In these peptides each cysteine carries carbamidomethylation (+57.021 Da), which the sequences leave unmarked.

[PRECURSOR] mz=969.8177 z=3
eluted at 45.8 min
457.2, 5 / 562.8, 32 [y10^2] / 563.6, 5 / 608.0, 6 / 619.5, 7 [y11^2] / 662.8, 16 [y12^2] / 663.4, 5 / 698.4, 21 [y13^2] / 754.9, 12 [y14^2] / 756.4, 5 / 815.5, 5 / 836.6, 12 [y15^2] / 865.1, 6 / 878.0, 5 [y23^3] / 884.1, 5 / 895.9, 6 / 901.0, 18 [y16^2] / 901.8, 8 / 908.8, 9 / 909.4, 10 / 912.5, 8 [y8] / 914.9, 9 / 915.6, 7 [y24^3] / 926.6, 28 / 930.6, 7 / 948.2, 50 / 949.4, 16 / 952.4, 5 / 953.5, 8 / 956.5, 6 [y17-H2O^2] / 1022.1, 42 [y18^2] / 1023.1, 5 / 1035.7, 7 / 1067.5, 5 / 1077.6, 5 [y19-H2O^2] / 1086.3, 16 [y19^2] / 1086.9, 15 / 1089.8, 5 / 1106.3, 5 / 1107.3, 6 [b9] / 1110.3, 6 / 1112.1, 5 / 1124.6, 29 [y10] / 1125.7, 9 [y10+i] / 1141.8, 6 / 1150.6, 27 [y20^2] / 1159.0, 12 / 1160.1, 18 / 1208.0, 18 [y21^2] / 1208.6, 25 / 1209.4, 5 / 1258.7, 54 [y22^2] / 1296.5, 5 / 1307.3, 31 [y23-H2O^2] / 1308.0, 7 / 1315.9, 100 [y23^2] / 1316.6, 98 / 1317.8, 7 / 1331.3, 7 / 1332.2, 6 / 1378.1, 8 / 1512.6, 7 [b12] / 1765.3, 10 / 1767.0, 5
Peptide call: YLDTDQELEEYLASIPDSPKPSIQR
Posterior probability: 99%
Modifications: none
Elemental formula: C128H199N31O46
Monoisotopic mass: 2906.4185 Da
Precursor mass error: +4.4 ppm
Intensity explained: 51%
Cleavages seen: 15 of 24
Species: Trichococcus patagoniensis
Precursor neutral mass: 2906.431 Da
Order not fixed by the main ion series: L8-E9, P16-D17, S18-R25

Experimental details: organism=Trichococcus patagoniensis. Sample conditions: strain: DSM 18806T; material: cells; treatment: growth at 30 °C; extract: French press lysate, in-gel tryptic digest; fraction: gel slice a. Peptides were generated by digestion with trypsin. Mass spectrometer: LTQ Orbitrap. Fragmentation method: CID. Fragment tolerance: 0.5 m/z.